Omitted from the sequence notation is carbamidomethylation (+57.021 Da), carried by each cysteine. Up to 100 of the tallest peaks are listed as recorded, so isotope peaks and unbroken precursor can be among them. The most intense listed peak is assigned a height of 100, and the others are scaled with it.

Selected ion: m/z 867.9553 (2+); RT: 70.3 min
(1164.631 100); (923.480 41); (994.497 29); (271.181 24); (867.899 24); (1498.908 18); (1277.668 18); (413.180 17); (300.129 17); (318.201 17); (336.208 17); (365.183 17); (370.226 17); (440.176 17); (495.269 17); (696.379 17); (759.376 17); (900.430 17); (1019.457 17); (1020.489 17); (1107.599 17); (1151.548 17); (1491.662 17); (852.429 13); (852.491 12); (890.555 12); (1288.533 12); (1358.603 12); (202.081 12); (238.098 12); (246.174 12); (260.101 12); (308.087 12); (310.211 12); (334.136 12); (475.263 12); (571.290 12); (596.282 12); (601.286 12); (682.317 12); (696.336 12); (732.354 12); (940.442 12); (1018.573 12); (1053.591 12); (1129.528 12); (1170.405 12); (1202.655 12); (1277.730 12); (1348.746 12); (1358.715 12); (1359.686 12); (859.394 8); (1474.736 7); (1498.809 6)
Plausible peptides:
* ANNSALGLAAGVFTSDVK (90%)
Mods: none
Elemental formula: C75H123N21O26
Calculated mass: 1733.8948 Da
Error: +0.7 ppm
Share of listed intensity explained: 25%
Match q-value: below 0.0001
Peaks accounted for: 852.429 (y8), 923.480 (y9), 1107.599 (y11), 1164.631 (y12), 1277.730 (y13), 1348.746 (y14), 300.129 (b3), 571.290 (b6)

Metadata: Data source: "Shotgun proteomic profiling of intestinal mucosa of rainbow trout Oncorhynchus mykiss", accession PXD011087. Species of origin: Oncorhynchus mykiss. Rainbow trout were bath-exposed to Yersinia ruckeri biotype 1 (CSF007-82) or biotype 2 (A7959-11), or mock-exposed to sterile broth, and the posterior intestinal mucosa was sampled to profile proteome changes. Pools of three fish form three biological replicates per group; these runs are the information-dependent acquisition runs at 3 days post exposure. The sample: material: posterior intestinal mucosa; treatment: Yersinia ruckeri biotype 1 (CSF007-82) bath exposure; time: 3 days post exposure; extract: FASP tryptic digest. The enzyme used for digestion was trypsin. The instrument in this experiment was TripleTOF 5600.